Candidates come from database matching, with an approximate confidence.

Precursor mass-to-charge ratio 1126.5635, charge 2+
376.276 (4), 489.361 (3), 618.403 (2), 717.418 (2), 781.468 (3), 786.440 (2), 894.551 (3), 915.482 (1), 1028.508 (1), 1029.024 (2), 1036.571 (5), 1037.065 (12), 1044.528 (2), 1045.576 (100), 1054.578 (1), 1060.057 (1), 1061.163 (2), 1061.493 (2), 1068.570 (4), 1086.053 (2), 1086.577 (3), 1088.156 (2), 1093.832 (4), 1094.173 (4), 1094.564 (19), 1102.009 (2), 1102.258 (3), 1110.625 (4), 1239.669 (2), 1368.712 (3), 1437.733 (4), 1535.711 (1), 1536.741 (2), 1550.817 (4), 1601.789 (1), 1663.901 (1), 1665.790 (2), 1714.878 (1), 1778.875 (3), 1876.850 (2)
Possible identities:
1) [+229.1629]-NM[+15.9949]LLS[+79.9663]EESELYEIK[+229.1629] (99%)
Molecular formula: C90[13C]8H161N18[15N]2O35PS
Error: +1.1 ppm
Bond coverage: 9 of 13
From protein: Uncharacterized protein (PF3D7_1003000, Q8IK06)
Position in protein: 778-791
Taxon: Plasmodium falciparum
Neutral mass: 2251.112 Da
Peaks accounted for: 376.276 y1 | 489.361 y2 | 618.403 y3 | 717.418 b4 | 781.468 y4 | 786.440 b5-H3PO4 | 894.551 y5 | 915.482 b6-H3PO4 | 1044.528 b7-H3PO4 | 1094.564 precursor-CH4SO++ | 1110.625 y7 | 1239.669 y8 | 1368.712 y9 | 1437.733 y10-H3PO4 | 1535.711 y10 | 1536.741 b11-H3PO4 | 1550.817 y11-H3PO4 | 1663.901 y12-H3PO4 | 1665.790 b12-H3PO4 | 1778.875 b13-H3PO4 | 1876.850 b13

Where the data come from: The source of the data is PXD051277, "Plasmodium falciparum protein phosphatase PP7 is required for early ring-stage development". Organism(s): Plasmodium falciparum 3D7. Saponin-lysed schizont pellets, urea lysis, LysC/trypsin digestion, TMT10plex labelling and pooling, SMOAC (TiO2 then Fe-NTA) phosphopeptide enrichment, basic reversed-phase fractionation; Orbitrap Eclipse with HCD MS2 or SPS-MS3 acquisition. Conditions of this sample: strain: 3D7 DiCre PP7-HA:loxP; material: schizonts (saponin-lysed parasite pellet); medium: RPMI 1640 with Albumax II in human erythrocytes; extract: SMOAC phosphopeptide enrichment, basic reversed-phase fractionation; tmt channels: vehicle (DMSO) vs rapamycin-induced PP7 disruption, 5 each; fraction: fraction 4. Digestion protease: trypsin. Spectra from Orbitrap Eclipse, fragmentation method CID.